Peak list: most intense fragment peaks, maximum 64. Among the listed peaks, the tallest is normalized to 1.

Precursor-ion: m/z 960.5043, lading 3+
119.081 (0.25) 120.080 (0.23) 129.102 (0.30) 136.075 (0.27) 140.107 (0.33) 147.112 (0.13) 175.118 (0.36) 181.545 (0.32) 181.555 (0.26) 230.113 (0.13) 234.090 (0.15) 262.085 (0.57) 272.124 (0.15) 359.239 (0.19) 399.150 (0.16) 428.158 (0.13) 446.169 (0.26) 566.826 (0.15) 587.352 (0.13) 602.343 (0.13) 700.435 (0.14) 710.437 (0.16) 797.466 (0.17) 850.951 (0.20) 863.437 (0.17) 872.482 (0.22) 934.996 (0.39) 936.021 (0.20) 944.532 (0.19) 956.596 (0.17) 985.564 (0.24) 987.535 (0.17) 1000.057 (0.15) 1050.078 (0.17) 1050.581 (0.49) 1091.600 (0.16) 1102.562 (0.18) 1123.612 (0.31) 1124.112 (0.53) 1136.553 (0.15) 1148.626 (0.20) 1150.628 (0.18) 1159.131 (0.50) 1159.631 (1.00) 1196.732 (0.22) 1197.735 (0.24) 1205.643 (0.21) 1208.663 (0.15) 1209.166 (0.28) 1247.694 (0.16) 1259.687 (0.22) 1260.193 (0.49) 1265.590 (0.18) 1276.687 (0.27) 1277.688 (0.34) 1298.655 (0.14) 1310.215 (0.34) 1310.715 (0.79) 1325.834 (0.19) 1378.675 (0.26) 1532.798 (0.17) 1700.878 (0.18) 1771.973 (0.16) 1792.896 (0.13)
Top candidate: TC(cam)TTVAFTQVNSEDKGALAK(cam)LVEAIR - 0.40
Precursor neutral mass: 2878.491 Da
Fragment assignments:
119.081 (0.25)[n/a] 120.080 (0.23)[F immonium] 129.102 (0.30)[n/a] 136.075 (0.27)[n/a] 140.107 (0.33)[n/a] 147.112 (0.13)[n/a] 175.118 (0.36)[y1] 181.545 (0.32)[n/a] 181.555 (0.26)[n/a] 230.113 (0.13)[n/a] 234.090 (0.15)[a2] 262.085 (0.57)[b2] 272.124 (0.15)[n/a] 359.239 (0.19)[y3] 399.150 (0.16)[n/a] 428.158 (0.13)[n/a] 446.169 (0.26)[b4-H2O] 566.826 (0.15)[n/a] 587.352 (0.13)[y5] 602.343 (0.13)[n/a] 700.435 (0.14)[y6] 710.437 (0.16)[n/a] 797.466 (0.17)[n/a] 850.951 (0.20)[n/a] 863.437 (0.17)[n/a] 872.482 (0.22)[n/a] 934.996 (0.39)[n/a] 936.021 (0.20)[n/a] 944.532 (0.19)[n/a] 956.596 (0.17)[y8] 985.564 (0.24)[n/a] 987.535 (0.17)[n/a] 1000.057 (0.15)[n/a] 1050.078 (0.17)[y19 2+] 1050.581 (0.49)[n/a] 1091.600 (0.16)[n/a] 1102.562 (0.18)[n/a] 1123.612 (0.31)[y20 2+] 1124.112 (0.53)[y20 2+ isotope] 1136.553 (0.15)[n/a] 1148.626 (0.20)[n/a] 1150.628 (0.18)[y21-NH3 2+] 1159.131 (0.50)[y21 2+] 1159.631 (1.00)[y21 2+ isotope] 1196.732 (0.22)[n/a] 1197.735 (0.24)[y11] 1205.643 (0.21)[n/a] 1208.663 (0.15)[y22 2+] 1209.166 (0.28)[y22 2+ isotope] 1247.694 (0.16)[n/a] 1259.687 (0.22)[n/a] 1260.193 (0.49)[n/a] 1265.590 (0.18)[n/a] 1276.687 (0.27)[n/a] 1277.688 (0.34)[n/a] 1298.655 (0.14)[n/a] 1310.215 (0.34)[n/a] 1310.715 (0.79)[n/a] 1325.834 (0.19)[y12] 1378.675 (0.26)[n/a] 1532.798 (0.17)[n/a] 1700.878 (0.18)[n/a] 1771.973 (0.16)[n/a] 1792.896 (0.13)[n/a]

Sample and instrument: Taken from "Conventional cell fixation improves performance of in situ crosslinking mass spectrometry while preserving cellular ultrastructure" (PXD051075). Species in the dataset: Escherichia coli and Homo sapiens. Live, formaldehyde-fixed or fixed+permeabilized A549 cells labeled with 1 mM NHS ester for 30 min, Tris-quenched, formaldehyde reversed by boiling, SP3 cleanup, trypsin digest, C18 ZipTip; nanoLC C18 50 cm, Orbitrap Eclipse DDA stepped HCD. Conditions of this sample: strain: A549; material: cells; treatment: 4% formaldehyde fixation; dose: 1 mM labeling reagent; time: 30 min labeling; medium: Ham's F-12K with 10% FBS. Proteolytic enzyme: trypsin. For these measurements the instrument was Orbitrap Eclipse and fragmentation was done by HCD.